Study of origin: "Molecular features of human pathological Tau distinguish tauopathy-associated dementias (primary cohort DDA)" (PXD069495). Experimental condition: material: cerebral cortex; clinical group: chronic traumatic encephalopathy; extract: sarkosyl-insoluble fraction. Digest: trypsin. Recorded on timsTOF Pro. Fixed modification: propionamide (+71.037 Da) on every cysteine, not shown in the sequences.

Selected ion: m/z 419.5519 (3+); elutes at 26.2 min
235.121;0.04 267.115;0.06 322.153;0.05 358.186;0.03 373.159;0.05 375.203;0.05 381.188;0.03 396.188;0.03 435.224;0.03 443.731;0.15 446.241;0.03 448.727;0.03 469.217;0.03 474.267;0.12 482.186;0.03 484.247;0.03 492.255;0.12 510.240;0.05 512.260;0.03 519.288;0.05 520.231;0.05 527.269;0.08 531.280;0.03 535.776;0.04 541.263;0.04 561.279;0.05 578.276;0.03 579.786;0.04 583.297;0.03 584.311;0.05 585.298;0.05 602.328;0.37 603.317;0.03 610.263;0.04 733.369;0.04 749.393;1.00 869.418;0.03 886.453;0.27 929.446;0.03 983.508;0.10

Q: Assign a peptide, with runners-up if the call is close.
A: VSSPHFQVAER
Conf.: 99%

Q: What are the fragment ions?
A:
235.12 → PH internal
322.15 → SPH internal
375.20 → y3
435.22 → y7-NH3++
443.73 → y7++
446.24 → FQVA internal
469.22 → SPHF internal
474.27 → y4
492.26 → y8++
512.26 → HFQV internal
527.27 → y9-NH3++
535.78 → y9++
584.31 → y5-H2O
585.30 → y5-NH3
602.33 → y5
749.39 → y6
869.42 → y7-NH3
886.45 → y7
983.51 → y8

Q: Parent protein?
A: Serine/threonine-protein phosphatase 2A 56 kDa regulatory subunit beta isoform (PPP2R5B, Q15173), residues 366 to 376 (not unique: other genes encoding it, 3).

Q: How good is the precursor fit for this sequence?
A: The calculated m/z comes out at 419.5509, for an error of +2.3 ppm.

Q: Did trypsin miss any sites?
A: It has none.